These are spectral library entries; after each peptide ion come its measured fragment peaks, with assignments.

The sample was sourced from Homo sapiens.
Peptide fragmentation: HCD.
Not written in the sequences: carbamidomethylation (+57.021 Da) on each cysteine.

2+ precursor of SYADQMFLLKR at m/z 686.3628
- 110.072, 4.2
- 120.082, 6.8 imm(F)
- 129.103, 7.0
- 136.077, 23.7 imm(Y)
- 143.082, 4.1
- 147.113, 4.5
- 169.098, 4.0
- 175.120, 29.2 y1
- 183.077, 4.2
- 214.120, 8.2
- 223.109, 100.0 a2
- 244.094, 4.7 DQ internal
- 251.104, 48.6 b2
- 254.151, 3.8
- 282.147, 7.9
- 285.157, 6.8
- 303.102, 3.9
- 303.215, 13.7 y2
- 315.132, 7.3 ADQ internal
- 322.143, 13.2 b3
- 356.194, 5.1
- 374.139, 3.7
- 416.301, 19.8 y3
- 427.229, 3.8
- 437.167, 8.5 b4
- 454.196, 3.9
- 459.273, 4.9
- 459.770, 9.0 y7-NH3++
- 465.245, 4.0
- 468.284, 7.1 y7++
- 514.231, 3.7
- 525.797, 12.0 y8++
- 529.385, 17.4 y4
- 534.253, 4.7
- 561.315, 32.3 y9++
- 562.311, 5.0
- 565.229, 4.0 b5
- 594.289, 4.8
- 633.318, 4.0
- 642.839, 4.0 y10++
- 643.345, 5.3 y10++ isotope
- 657.382, 5.7
- 676.455, 37.1 y5
- 677.846, 4.8 p-NH3++
- 693.361, 6.4
- 744.442, 4.4
- 779.966, 5.1
- 807.495, 35.9 y6
- 814.986, 5.1
- 824.395, 5.0
- 850.509, 6.8
- 851.005, 8.3
- 886.018, 4.1
- 886.519, 5.8
- 911.427, 12.2
- 918.535, 6.8 y7-NH3
- 919.525, 4.8
- 930.474, 7.9
- 935.557, 27.4 y7
- 1033.554, 3.9 y8-NH3
- 1050.584, 37.7 y8
- 1074.493, 9.4
- 1104.587, 6.1 y9-NH3
- 1121.624, 45.7 y9
Certainty: 99%

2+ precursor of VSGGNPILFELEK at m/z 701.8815
- 120.081, 15.7 imm(F)
- 129.103, 7.2 y1-H2O
- 130.086, 2.9 y1-NH3
- 136.076, 8.8
- 147.113, 8.6 y1
- 159.113, 12.9 a2
- 169.097, 11.8 b2-H2O
- 175.119, 8.5
- 182.082, 9.6
- 183.149, 11.2 PI-CO internal
- 187.108, 14.4 b2
- 211.144, 4.2 PI internal
- 215.138, 3.3
- 226.119, 3.6 b3-H2O
- 229.094, 3.9 GGN internal
- 239.103, 8.9
- 258.145, 4.0 y2-H2O
- 271.104, 3.4
- 276.155, 8.7 y2
- 295.167, 3.7
- 316.125, 14.1 SGGN internal
- 324.229, 2.9 PIL internal
- 326.147, 2.8 GGNP internal
- 370.171, 11.5
- 380.156, 2.9
- 387.198, 2.8 a5
- 389.240, 10.0 y3
- 390.203, 3.5 LFE internal
- 398.168, 10.1 b5-NH3
- 415.192, 11.0 b5
- 494.788, 25.4 y8++
- 508.270, 7.6
- 518.284, 12.2 y4
- 600.339, 6.7 PILFE internal
- 622.403, 2.9
- 640.407, 2.7
- 665.350, 28.9 y5
- 713.427, 3.8 PILFEL internal
- 734.360, 3.7
- 778.305, 2.9
- 778.436, 42.3 y6
- 793.395, 6.4
- 842.465, 8.9
- 860.406, 8.3
- 878.417, 11.2
- 885.407, 2.8
- 891.519, 12.0 y7
- 892.505, 3.7
- 893.932, 2.9
- 949.487, 7.2
- 950.493, 7.8
- 977.493, 4.0
- 978.490, 6.9
- 988.570, 100.0 y8
- 1078.526, 3.9
- 1079.531, 7.8
- 1102.608, 8.3 y9
- 1106.522, 25.7
- 1107.526, 33.8
- 1159.622, 3.5 y10
- 1160.642, 3.2
- 1216.662, 19.4 y11
- 1303.701, 17.4 y12
- 1304.685, 14.0
Certainty: 99%

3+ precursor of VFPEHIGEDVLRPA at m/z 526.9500
- 110.072, 33.0 imm(H)
- 120.073, 3.5
- 120.082, 100.0 imm(F)
- 129.103, 11.2
- 132.102, 9.1
- 134.994, 15.4
- 136.076, 7.8
- 143.119, 3.5
- 147.114, 4.1
- 173.129, 7.8
- 175.120, 3.8
- 187.109, 12.6 y2
- 196.968, 3.4
- 201.125, 3.6
- 209.093, 3.7
- 213.993, 15.8
- 219.134, 4.3
- 219.151, 72.1 a2
- 223.157, 15.7 HI-CO internal
- 233.166, 7.6
- 246.158, 4.3
- 247.145, 10.9 b2
- 249.099, 11.4 EH-H2O internal
- 251.151, 16.3 HI internal
- 255.020, 12.8
- 267.111, 4.4 EH internal
- 273.031, 3.9
- 276.157, 3.5
- 277.094, 4.1
- 284.011, 11.9
- 343.211, 10.1 y3
- 364.163, 29.0 PEH internal
- 375.200, 4.2
- 408.188, 13.6
- 409.953, 7.5
- 449.253, 7.6
- 455.971, 10.0
- 456.293, 19.6 y4
- 468.977, 3.8
- 477.246, 7.5 PEHI internal
- 478.974, 9.8
- 479.968, 4.3
- 480.968, 4.5
- 496.935, 7.6
- 496.997, 15.7
- 506.238, 4.1
- 507.978, 3.3
- 522.234, 9.9
- 553.804, 7.4 y10++
- 555.363, 22.0 y5
- 635.321, 7.2
- 637.333, 13.8
- 653.313, 10.5
- 666.852, 3.9 y12++
- 667.350, 7.6
- 669.307, 4.4
- 670.384, 12.9
- 671.397, 3.2
- 723.336, 3.4
- 778.341, 3.4
- 783.442, 3.3
- 856.456, 71.8 y8
- 969.545, 25.7 y9
- 1106.594, 3.8 y10
Certainty: 99%